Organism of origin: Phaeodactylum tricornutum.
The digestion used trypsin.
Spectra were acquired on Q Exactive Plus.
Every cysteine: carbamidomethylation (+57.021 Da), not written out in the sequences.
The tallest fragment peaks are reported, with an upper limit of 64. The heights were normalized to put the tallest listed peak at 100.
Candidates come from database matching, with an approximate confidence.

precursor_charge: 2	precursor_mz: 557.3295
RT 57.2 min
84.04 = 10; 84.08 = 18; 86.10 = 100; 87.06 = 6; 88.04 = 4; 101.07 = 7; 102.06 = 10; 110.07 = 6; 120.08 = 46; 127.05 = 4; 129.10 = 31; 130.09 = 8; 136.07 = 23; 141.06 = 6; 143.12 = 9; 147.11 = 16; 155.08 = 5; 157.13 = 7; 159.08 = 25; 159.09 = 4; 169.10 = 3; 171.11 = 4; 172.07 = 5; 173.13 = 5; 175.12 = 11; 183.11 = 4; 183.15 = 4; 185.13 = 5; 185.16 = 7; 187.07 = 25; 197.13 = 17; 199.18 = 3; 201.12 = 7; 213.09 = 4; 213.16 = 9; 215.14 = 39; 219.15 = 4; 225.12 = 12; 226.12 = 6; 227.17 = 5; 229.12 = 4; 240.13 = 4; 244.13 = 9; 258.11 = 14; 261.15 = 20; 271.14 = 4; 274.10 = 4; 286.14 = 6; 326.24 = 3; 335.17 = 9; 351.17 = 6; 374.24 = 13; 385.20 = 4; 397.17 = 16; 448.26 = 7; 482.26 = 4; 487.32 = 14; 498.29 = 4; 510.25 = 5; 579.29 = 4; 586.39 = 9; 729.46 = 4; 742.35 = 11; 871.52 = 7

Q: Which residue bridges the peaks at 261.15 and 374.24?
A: Difference 113.09, in line with leucine or isoleucine (L/I) (residue mass 113.08).

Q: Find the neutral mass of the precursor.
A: 1112.644 Da, calculated as (m/z − 1.00728) × 2.

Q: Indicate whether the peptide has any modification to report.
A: No.

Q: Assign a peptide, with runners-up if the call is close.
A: ELGDLVLLNK, probability 0.99

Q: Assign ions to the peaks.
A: 84.04: immonium E-H2O, 84.08: immonium K-NH3, 86.10: immonium L/I, 87.06: immonium N, 88.04: immonium D, 102.06: a1, 129.10: y1-H2O, 130.09: y1-NH3, 147.11: y1, 215.14: a2, 225.12: b2-H2O, 244.13: y2-NH3, 261.15: y2, 286.14: int LGD, 326.24: int LVL, 374.24: y3, 385.20: int GDLV, 397.17: b4-H2O, 487.32: y4, 510.25: b5-H2O, 586.39: y5, 871.52: y8